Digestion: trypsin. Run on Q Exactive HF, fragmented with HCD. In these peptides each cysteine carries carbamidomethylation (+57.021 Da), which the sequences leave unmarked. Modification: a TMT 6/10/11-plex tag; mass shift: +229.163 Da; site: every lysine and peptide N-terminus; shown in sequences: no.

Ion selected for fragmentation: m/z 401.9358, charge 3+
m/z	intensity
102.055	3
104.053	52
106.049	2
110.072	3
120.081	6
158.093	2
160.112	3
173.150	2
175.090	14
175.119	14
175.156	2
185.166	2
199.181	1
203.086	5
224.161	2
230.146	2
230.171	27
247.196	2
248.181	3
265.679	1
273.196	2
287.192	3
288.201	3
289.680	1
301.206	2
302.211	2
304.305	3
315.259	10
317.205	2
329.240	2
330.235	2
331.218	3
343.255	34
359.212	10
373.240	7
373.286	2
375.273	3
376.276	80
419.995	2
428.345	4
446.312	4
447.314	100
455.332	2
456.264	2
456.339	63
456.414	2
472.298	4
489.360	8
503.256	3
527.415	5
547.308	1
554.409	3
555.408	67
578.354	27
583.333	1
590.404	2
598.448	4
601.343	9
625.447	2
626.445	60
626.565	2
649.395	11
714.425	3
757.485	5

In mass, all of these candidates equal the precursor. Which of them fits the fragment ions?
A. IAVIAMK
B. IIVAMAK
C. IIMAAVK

B. Matched b and y ions by option: 5 for A, 11 for B and 3 for C.

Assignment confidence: 0.95
Marked peaks:
104.053  imm(M)
175.090  int(AM-CO)
203.086  int(AM)
224.161  y2++
230.171  whole tag
289.680  y3++
315.259  a1
343.255  b1
376.276  y1
428.345  a2
447.314  y2
456.339  b2
527.415  a3
555.408  b3
578.354  y3
598.448  a4
626.445  b4
649.395  y4
757.485  b5